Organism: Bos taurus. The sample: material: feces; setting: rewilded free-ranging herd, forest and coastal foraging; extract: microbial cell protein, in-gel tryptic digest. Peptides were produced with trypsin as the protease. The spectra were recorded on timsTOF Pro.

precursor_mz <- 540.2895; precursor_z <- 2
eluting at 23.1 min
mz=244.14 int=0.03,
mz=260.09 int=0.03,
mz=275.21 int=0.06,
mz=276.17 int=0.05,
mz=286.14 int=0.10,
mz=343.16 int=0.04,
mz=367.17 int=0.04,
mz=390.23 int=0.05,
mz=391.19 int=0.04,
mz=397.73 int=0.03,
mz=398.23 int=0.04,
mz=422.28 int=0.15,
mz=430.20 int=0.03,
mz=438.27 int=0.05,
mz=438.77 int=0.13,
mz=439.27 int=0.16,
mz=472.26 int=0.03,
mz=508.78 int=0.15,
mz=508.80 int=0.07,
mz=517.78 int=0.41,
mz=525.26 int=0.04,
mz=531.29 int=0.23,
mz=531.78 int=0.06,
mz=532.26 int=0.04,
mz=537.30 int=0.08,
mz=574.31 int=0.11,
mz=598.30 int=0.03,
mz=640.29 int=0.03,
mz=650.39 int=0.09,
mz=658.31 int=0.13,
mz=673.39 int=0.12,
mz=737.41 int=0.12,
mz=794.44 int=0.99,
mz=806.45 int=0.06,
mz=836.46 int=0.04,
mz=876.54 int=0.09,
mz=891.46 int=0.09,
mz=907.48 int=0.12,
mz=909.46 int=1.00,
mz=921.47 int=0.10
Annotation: int DGS at 260.09 | y2 at 275.21 | int FK at 276.17 | b2 at 286.14 | b3 at 343.16 | int DFK at 391.19 | y7++ at 397.73 | y3 at 422.28 | b4 at 430.20 | b5-H2O at 525.26 | prec-H2O++ at 531.29 | prec-NH3++ at 531.78 | y4 at 537.30 | b6-H2O at 640.29 | y5 at 650.39 | b6 at 658.31 | y6 at 737.41 | y7 at 794.44 | y8-H2O at 891.46 | y8 at 909.46
Leading candidate: (cam)-LDGSLDFKK (prob. 85%)
Chemical formula: C48H78N12O16 | Calculated mass: 1078.5659 Da | Mass error: -1.3 ppm | Bond coverage: 7 of 8 | Source protein: Fibrinogen gamma-B chain (FGG, P12799) | Stretches of unproven order: none